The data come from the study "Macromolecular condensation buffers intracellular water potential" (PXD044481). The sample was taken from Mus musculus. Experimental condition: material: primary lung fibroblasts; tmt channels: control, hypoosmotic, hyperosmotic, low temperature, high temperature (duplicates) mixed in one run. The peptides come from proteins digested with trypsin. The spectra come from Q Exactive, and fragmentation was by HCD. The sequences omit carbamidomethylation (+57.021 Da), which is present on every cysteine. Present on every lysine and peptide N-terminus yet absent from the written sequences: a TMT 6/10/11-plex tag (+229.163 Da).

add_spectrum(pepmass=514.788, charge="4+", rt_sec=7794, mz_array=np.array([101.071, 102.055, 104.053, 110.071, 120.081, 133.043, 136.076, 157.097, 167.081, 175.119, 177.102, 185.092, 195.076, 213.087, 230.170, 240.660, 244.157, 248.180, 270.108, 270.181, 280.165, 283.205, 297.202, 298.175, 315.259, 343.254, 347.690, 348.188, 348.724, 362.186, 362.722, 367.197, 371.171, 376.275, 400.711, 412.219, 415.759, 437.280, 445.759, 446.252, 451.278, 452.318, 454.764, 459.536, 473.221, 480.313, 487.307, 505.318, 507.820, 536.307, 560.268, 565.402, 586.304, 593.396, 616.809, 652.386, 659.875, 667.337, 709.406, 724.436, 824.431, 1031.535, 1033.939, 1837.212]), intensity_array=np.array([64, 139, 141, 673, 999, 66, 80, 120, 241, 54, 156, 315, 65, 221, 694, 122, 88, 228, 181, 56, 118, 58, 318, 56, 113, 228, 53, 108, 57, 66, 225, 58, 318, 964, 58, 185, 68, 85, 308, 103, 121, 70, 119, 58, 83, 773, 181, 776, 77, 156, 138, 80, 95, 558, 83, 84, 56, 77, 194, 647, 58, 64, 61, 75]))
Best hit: IHIMPSLNPDGFEK 0.99
Formula: C88[13C]8H152N20[15N]2O25S | Calculated monoisotopic mass: 2055.1229 Da | Intensity explained: 77% | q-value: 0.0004 | Protein's organism: Mus musculus | Neutral mass: 2055.123 Da
Fragment ions: {"102.06": "E immonium", "104.05": "M immonium", "110.07": "H immonium", "120.08": "F immonium", "157.10": "internal PS-CO", "167.08": "internal PS-H2O", "185.09": "internal PS", "213.09": "internal PD", "230.17": "whole tag", "240.66": "b2^2", "244.16": "y2-H2O^2", "270.11": "internal PDG", "280.17": "internal PSL-H2O", "297.20": "b3^2", "298.18": "internal PSL", "315.26": "a1", "343.25": "b1", "362.72": "b4^2", "376.28": "y1", "412.22": "internal PSLN", "445.76": "b6-H2O^2", "452.32": "a2", "454.76": "b6^2", "480.31": "b2", "487.31": "y2-H2O", "505.32": "y2", "565.40": "a3", "593.40": "b3", "652.39": "y3", "709.41": "y4", "724.44": "b4", "824.43": "y5"}